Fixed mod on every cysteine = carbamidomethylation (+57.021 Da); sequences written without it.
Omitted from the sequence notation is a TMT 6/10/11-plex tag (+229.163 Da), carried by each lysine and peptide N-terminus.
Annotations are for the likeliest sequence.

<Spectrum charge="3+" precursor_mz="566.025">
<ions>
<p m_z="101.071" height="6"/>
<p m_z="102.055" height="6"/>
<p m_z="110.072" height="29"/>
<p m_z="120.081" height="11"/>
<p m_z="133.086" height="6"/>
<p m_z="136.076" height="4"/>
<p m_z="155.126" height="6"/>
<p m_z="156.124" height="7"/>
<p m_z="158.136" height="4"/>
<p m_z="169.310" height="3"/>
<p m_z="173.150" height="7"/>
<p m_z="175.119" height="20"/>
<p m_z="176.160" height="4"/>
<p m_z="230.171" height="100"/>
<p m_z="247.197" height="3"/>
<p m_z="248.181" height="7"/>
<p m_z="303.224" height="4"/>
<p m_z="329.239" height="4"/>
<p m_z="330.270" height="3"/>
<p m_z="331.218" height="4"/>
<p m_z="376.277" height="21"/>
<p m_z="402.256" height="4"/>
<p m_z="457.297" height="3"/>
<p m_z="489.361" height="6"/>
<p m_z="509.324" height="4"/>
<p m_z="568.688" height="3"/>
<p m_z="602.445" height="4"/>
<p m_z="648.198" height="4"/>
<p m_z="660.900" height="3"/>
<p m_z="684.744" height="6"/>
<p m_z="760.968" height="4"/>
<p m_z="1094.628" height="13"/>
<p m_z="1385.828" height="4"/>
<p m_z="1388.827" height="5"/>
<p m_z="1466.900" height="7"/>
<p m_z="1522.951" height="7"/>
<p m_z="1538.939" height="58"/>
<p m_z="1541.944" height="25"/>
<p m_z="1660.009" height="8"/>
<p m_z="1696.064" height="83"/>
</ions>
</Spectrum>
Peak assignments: 376.28 = y1, 489.36 = y2, 602.45 = y3, 331.22 = b1, 402.26 = b2, 1094.63 = b6, 660.90 = b8(2+), 303.22 = a1, 1696.06 = precursor, 136.08 = imm. Y, 230.17 = intact tag
Proposed sequence: TAYGKDLIK 0.90
Molecular formula: C70[13C]12H137N14[15N]3O20 | Matched intensity: 48% | Backbone bonds with an ion: 5 of 8 | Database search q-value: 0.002 | From protein: Annexin A11 (ANXA11, P50995) | Location: 244-252 | Organism: Homo sapiens

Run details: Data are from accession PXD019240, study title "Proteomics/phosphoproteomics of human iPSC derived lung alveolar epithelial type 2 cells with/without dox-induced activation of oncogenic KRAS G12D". The biological source of the sample is Homo sapiens. The proteins were cleaved with trypsin. Instrument | Q Exactive HF-X. Charge deconvolution was applied to those fragments whose charge was readable.